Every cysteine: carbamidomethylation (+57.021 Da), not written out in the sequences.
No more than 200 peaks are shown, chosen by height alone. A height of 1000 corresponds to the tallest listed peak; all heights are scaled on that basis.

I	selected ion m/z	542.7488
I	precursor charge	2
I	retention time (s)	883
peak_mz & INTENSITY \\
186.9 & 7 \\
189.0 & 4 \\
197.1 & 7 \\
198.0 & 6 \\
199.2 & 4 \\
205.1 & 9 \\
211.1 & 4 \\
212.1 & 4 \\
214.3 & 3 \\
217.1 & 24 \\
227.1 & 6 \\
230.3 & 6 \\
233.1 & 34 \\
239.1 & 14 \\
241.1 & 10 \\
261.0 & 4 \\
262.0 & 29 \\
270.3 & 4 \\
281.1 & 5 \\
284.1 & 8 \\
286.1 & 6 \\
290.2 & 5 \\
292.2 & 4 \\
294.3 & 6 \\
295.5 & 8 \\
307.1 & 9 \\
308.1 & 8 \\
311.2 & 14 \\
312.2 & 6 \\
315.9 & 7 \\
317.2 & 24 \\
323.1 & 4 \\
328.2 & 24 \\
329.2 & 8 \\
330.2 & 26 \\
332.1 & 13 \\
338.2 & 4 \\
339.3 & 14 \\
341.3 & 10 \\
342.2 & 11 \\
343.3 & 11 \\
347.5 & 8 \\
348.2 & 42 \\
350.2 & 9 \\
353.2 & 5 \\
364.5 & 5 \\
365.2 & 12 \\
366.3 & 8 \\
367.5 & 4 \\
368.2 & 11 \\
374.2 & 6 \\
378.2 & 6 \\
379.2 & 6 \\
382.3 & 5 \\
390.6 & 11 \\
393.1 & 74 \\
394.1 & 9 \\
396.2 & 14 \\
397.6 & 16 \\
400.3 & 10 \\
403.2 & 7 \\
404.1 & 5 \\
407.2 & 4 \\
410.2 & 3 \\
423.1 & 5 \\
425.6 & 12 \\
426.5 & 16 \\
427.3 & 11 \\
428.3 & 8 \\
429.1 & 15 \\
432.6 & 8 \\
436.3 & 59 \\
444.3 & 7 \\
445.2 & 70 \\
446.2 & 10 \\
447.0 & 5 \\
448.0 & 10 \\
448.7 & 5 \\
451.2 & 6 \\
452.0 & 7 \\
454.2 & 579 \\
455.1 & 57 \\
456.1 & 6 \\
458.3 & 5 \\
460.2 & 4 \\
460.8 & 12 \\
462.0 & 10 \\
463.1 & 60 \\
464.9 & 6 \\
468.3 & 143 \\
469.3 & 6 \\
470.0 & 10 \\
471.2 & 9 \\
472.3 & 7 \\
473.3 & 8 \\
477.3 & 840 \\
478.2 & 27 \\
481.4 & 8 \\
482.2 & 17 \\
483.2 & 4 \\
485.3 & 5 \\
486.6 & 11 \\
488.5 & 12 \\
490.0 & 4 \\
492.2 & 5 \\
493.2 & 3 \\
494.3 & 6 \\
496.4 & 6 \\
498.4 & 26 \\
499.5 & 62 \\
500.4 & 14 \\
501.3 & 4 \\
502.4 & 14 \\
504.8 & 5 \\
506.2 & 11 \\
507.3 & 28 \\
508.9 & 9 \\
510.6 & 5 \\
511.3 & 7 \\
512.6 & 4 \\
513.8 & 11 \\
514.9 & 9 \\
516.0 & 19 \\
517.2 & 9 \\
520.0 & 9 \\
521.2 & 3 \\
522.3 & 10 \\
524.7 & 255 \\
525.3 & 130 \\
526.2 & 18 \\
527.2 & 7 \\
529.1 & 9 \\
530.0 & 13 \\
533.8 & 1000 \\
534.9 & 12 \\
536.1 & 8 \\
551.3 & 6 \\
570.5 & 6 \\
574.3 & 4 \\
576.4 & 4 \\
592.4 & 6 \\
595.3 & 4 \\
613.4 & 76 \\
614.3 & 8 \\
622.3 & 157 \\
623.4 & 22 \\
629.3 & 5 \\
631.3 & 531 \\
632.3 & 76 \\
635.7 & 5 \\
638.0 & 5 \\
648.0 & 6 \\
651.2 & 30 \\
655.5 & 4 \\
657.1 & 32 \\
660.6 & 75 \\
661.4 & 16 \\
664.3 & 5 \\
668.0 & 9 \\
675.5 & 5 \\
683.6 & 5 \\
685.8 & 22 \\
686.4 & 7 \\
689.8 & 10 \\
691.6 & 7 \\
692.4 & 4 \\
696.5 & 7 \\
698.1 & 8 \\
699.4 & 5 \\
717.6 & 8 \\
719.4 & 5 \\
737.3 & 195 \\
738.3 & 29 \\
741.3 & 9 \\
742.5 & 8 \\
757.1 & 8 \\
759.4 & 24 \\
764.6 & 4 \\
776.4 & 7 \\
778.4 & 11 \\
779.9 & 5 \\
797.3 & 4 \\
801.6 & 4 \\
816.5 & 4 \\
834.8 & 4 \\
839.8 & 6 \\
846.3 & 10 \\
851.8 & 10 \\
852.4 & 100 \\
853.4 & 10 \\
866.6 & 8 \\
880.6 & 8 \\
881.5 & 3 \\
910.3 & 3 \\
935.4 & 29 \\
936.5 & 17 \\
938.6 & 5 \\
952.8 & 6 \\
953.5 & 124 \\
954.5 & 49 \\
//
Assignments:
- 233.1: y2 +TL
- 348.2: y3 +D
- 463.1: y4 +D
- 631.3: y6 +PA
- 759.4: y7 +Q
- 454.2: b4
- 622.3: b6 +PA
- 737.3: b7 +D
- 852.4: b8 +D
- 953.5: b9 +T
- 477.3: b9++
- 330.2: y3-H2O
- 445.2: y4-H2O
- 613.4: y6-H2O
- 436.3: b4-H2O
- 935.4: b9-H2O
- 468.3: b9-H2O++
- 533.8: precursor-H2O++
- 446.2: y4-H2O isotope
- 455.1: b4 isotope
- 614.3: y6-H2O isotope
- 623.4: b6 isotope
- 632.3: y6 isotope
- 738.3: b7 isotope
- 853.4: b8 isotope
- 936.5: b9-H2O isotope
- 954.5: b9 isotope
Ranked matches:
1. HTSQPADDTL (high)
Elemental formula: C44H69N13O19; Protein match: Cell division protein FtsZ (ftsZ, P17865); Residues: 360-369; Protein's organism: Bacillus subtilis; Precursor neutral mass: 1083.483 Da

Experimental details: The sample originates from Bacillus subtilis subsp. subtilis str. 168. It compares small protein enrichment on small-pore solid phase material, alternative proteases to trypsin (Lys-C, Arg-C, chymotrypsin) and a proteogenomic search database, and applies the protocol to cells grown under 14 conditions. Sample details: strain: 168 trp+; material: cells (intracellular proteins); extract: Arg-C digest; method: LTQ Orbitrap Elite, CID. The peptides come from proteins digested with trypsin. Fragmentation: CID. Fragment masses are of low resolution, good to about 0.5 m/z.